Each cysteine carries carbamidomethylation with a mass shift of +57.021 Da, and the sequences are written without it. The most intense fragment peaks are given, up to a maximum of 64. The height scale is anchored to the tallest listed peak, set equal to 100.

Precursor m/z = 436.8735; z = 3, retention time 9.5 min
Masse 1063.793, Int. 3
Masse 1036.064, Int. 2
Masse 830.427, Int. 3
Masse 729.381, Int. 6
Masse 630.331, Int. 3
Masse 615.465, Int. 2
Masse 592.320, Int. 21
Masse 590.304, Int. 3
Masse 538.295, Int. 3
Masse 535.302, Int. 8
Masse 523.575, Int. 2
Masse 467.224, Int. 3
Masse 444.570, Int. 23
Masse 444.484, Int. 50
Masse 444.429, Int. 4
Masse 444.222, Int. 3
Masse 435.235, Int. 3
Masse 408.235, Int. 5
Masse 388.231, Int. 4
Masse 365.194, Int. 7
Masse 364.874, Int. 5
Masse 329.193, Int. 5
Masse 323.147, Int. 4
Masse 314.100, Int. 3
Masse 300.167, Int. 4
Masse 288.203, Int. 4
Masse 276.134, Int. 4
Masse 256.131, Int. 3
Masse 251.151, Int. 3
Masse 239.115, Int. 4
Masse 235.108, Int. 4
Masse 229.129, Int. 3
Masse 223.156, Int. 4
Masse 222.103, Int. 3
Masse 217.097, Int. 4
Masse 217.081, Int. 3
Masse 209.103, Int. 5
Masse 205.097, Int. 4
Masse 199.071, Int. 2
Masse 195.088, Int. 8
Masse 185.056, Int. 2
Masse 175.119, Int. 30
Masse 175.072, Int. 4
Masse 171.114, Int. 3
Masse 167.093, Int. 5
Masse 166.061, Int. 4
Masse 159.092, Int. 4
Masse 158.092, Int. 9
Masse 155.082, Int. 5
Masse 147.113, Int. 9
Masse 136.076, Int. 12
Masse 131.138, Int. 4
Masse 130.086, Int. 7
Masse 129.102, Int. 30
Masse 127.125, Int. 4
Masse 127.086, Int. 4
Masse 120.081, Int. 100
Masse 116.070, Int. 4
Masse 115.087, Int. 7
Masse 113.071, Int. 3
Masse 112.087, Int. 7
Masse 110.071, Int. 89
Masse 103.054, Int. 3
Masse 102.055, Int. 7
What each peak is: imm E 102.055 | imm H 110.071 | imm R-NH3 112.087 | imm F 120.081 | y1-NH3 158.092 | internal HG-CO 167.093 | y1 175.119 | internal HG 195.088 | internal SE-H2O 199.071 | internal GF 205.097 | internal SE 217.081 | y2-NH3 229.129 | a2 235.108 | internal TH 239.115 | internal GFA 276.134 | y3-NH3 300.167 | y7^2 365.194 | y4 388.231 | y5 535.302 | y6 592.320 | y7 729.381 | y8 830.427
Hits:
1. FDSETHGFAAAR (fairly high, 95%)
Modified residues: none
Elemental formula: C57H81N17O19
Intensity explained: 56%
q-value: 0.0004
Residues whose order the peaks leave open: F1-E4

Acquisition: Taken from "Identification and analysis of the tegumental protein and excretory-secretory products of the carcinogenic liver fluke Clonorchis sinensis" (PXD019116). Species listed for the study: Rattus norvegicus and Clonorchis sinensis. Recorded for this sample: time: adult stage. Peptides were generated by digestion with trypsin. Data were collected on LTQ Orbitrap Elite.